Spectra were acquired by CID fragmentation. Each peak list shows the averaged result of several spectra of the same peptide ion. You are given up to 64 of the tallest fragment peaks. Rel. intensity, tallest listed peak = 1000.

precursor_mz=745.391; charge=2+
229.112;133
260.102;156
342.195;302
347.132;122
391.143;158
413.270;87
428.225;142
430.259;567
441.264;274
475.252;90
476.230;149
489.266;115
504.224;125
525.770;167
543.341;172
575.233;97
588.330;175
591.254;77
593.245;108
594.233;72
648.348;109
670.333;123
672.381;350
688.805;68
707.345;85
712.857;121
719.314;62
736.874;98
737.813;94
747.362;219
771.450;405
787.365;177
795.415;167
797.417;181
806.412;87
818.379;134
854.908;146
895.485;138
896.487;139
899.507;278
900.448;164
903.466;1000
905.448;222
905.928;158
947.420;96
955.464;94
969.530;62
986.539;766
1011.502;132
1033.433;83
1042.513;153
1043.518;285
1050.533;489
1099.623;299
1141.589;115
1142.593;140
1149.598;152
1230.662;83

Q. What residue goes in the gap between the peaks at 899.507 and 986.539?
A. The two peaks differ by 87.032; this matches serine (S), residue mass 87.032.

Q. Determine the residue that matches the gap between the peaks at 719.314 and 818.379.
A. The spacing comes out at 99.065. That corresponds to valine (V), residue mass 99.068.

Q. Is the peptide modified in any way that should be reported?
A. No modifications to list.

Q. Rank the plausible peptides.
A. GMAMLSQVELPVSK
Estimated confidence: secure, 99%

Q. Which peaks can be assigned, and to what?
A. 430.259 = y4, 543.341 = y5, 672.381 = y6, 771.450 = y7, 899.507 = y8, 986.539 = y9, 1099.623 = y10, 1230.662 = y11, 260.102 = b3, 391.143 = b4, 504.224 = b5, 591.254 = b6, 719.314 = b7, 818.379 = b8, 947.420 = b9, 476.230 = a5, 736.874 = precursor-NH3(2+), 229.112 = int VE, 342.195 = int VEL

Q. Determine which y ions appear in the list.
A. y4, y5, y6, y7, y8, y9, y10 and y11.

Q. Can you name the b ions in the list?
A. b3, b4, b5, b6, b7, b8 and b9.

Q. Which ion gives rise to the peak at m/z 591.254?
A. The ion observed at m/z 591.254 is b6. It represents the first 6 residues (GMAMLS), charge 1+.